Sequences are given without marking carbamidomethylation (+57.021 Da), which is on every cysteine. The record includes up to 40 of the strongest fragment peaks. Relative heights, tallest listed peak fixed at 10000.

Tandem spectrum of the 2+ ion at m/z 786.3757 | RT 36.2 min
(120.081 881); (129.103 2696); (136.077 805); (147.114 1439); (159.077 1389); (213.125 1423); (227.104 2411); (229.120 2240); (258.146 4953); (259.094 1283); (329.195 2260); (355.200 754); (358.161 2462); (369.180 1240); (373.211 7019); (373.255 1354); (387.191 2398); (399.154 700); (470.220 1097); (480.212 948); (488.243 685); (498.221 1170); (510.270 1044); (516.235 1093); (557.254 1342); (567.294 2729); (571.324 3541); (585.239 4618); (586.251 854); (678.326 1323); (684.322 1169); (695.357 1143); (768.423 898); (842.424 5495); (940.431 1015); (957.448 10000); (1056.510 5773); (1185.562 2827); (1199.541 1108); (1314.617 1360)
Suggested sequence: TGVEEVN[Deamidated]FQGHPEK
Match confidence: 0.99
Next best: n/a
PTMs: deamidation on N7; Monoisotopic mass: 1570.7264 Da; Error: +6.7 ppm; Intensity explained: 77%; Bond coverage: 11 of 13; Protein: Calpain-8 (CAPN8, A6NHC0); Location: 267-280; Protein's organism: Homo sapiens; Measured neutral mass: 1570.737 Da; Order not fixed by the main ion series: T1-G2, P12-E13
Interpreted peaks: y8 = 957.448, y3 = 373.211, y9 = 1056.510, y7 = 842.424, b3 = 258.146, y10 = 1185.562, y5 = 567.294, y1-H2O = 129.103, VEE internal = 358.161, PE internal = 227.104, b4 = 387.191, VE internal = 229.120, y1 = 147.114, b2 = 159.077, y11 = 1314.617, y6-NH3 = 678.326, EE internal = 259.094, b4-H2O = 369.180, b5-H2O = 498.221, y6 = 695.357, b11 = 1199.541, y8-H2O++ = 470.220, b5 = 516.235, y4 = 510.270, y8-NH3 = 940.431, immonium F = 120.081, y3-H2O = 355.200

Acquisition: The sample under study is from Homo sapiens. MS/MS fragmentation: HCD.